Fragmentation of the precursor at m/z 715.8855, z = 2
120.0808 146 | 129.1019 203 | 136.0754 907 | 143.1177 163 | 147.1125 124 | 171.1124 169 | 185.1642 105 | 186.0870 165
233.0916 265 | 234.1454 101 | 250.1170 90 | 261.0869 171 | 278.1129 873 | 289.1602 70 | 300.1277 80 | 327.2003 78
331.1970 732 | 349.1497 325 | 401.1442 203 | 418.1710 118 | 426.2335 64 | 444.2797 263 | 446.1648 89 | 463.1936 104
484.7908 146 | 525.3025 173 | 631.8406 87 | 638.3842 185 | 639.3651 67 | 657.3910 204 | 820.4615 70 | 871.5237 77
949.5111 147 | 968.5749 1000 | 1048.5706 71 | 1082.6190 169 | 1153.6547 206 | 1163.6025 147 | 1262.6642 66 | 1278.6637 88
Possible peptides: {"YNANPTINVLPSK": "high"}
Mods: none | Error: -0.1 ppm | Backbone bonds with an ion: 9 of 12 | From protein: Uncharacterized protein (100123094, A0A7M7GFD3) | Protein positions: 113-125 | Protein's organism: Nasonia vitripennis
Interpreted peaks: 129.1019 y1-H2O, 136.0754 Imm-Y, 147.1125 y1, 186.0870 internal-NA, 234.1454 y2, 250.1170 a2, 261.0869 b2-NH3, 278.1129 b2, 300.1277 internal-NAN, 327.2003 internal-INV, 331.1970 y3, 349.1497 b3, 426.2335 internal-NPTI, 444.2797 y4, 446.1648 b4-NH3, 463.1936 b4, 484.7908 y9 2+, 525.3025 internal-PTINV, 638.3842 internal-PTINVL, 657.3910 y6, 871.5237 y8, 968.5749 y9, 1082.6190 y10, 1153.6547 y11

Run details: Species of origin: Nasonia vitripennis. Peptides were produced with trypsin as the protease. MS/MS acquired on Q Exactive HF.